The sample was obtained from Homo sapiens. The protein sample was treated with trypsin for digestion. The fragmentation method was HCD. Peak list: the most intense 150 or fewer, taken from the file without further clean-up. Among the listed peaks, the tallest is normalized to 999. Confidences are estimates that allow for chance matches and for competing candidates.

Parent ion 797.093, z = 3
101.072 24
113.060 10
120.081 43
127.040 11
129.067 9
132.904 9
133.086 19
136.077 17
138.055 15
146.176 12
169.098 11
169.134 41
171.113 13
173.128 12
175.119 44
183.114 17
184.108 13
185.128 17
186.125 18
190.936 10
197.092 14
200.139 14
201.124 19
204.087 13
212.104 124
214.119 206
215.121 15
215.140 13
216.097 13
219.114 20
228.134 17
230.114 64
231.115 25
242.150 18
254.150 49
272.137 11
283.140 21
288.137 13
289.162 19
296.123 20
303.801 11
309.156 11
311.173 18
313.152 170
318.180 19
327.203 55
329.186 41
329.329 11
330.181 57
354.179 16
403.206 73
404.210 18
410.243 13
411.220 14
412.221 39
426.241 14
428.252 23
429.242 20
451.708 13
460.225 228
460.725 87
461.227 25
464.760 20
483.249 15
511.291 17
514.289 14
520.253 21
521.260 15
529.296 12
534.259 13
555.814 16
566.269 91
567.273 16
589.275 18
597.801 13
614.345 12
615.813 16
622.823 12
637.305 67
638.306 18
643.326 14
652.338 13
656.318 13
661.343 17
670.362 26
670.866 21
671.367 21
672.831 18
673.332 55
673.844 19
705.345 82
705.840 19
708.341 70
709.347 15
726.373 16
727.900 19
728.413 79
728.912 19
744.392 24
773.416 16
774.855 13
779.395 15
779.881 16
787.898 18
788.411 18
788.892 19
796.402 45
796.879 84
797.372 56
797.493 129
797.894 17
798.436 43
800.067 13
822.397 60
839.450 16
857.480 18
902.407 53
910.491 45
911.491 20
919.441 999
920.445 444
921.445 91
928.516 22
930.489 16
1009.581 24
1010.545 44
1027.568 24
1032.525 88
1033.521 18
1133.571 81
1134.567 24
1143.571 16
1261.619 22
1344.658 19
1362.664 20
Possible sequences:
1. VNLTTNTIAVTQTLPNAAYNNR (0.99)
Chemical formula: C102H169N31O35
Calculated mass: 2388.2397 Da
Matched intensity: 68%
Bonds covered: 19 of 21
Observed mass: 2388.257 Da
Fragment ions: 101.072 = Imm-Q, 136.077 = Imm-Y, 171.113 = internal AV, 173.128 = internal VT-CO, 175.119 = y1, 183.114 = internal VT-H2O, 184.108 = internal PN-CO, 185.128 = internal IA, 186.125 = a2, 197.092 = b2-NH3, 200.139 = internal NL-CO, 201.124 = internal VT, 212.104 = internal PN, 214.119 = b2, 215.121 = b2 M+1, 215.140 = internal LT, 216.097 = internal TN, 228.134 = internal NL, 230.114 = internal TQ, 231.115 = internal TQ M+1, 272.137 = y2-NH3, 283.140 = internal PNA, 289.162 = y2, 327.203 = b3, 354.179 = internal PNAA, 403.206 = y3, 404.210 = y3 M+1, 410.243 = b4-H2O, 411.220 = b4-NH3, 428.252 = b4, 451.708 = y8-NH3^2, 460.225 = y8^2, 460.725 = y8^2 M+1, 461.227 = y8^2 M+2, 511.291 = b5-H2O, 529.296 = b5, 566.269 = y4, 567.273 = y4 M+1, 637.305 = y5, 638.306 = y5 M+1, 672.831 = y12-H2O^2, 673.332 = y12-NH3^2, 708.341 = y6, 709.347 = y6 M+1, 726.373 = b7-H2O, 744.392 = b7, 822.397 = y7, 857.480 = b8, 902.407 = y8-NH3, 910.491 = b9-H2O, 911.491 = b9-H2O M+1, 919.441 = y8, 920.445 = y8 M+1, 921.445 = y8 M+2, 928.516 = b9, 1009.581 = b10-H2O, 1010.545 = b10-NH3, 1027.568 = b10, 1032.525 = y9, 1033.521 = y9 M+1, 1133.571 = y10, 1134.567 = y10 M+1, 1261.619 = y11, 1344.658 = y12-H2O, 1362.664 = y12